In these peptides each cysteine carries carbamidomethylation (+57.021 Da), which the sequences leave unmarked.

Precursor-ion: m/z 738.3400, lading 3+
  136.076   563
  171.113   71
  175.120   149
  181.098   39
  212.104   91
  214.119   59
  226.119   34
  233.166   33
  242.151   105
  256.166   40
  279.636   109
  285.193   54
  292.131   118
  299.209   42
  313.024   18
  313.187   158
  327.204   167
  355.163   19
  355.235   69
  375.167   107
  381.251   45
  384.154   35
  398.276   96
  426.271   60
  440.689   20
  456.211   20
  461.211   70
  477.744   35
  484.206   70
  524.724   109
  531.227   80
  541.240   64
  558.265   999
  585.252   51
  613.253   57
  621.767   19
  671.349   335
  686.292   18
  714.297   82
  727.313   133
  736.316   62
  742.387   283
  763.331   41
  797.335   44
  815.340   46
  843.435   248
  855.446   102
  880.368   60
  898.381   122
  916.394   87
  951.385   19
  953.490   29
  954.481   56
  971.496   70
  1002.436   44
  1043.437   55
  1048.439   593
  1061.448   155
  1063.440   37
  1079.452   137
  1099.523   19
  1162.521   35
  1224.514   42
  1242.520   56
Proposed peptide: TPQQ(+0.98)EETTYYQTALPGNDR, 55%; TPQ(+0.98)QEETTYYQTALPGNDR, 45%
Protein match: Ubiquitin carboxyl-terminal hydrolase 25 (USP25, Q9UHP3); Measured neutral mass: 2211.998 Da
Fragment annotation (best match):
136.08: Imm-Y
171.11: a2
175.12: y1
181.10: b2-H2O
226.12: int. PQ
279.64: y5^2
292.13: int. YQ
355.16: int. PQQ(+0.98)
384.15: int. PGND
456.21: b4
461.21: y4
484.21: int. PQQ(+0.98)E
541.24: y5-NH3
558.27: y5
585.25: b5
671.35: y6
714.30: b6
742.39: y7
797.34: b7-H2O
815.34: b7
843.44: y8
898.38: b8-H2O
916.39: b8
953.49: y9-H2O
971.50: y9
1061.45: b9-H2O
1079.45: b9
1224.51: b10-H2O
1242.52: b10

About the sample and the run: Sample species: Homo sapiens. Enzymatic digestion was performed using trypsin. Ion dissociation was performed by HCD.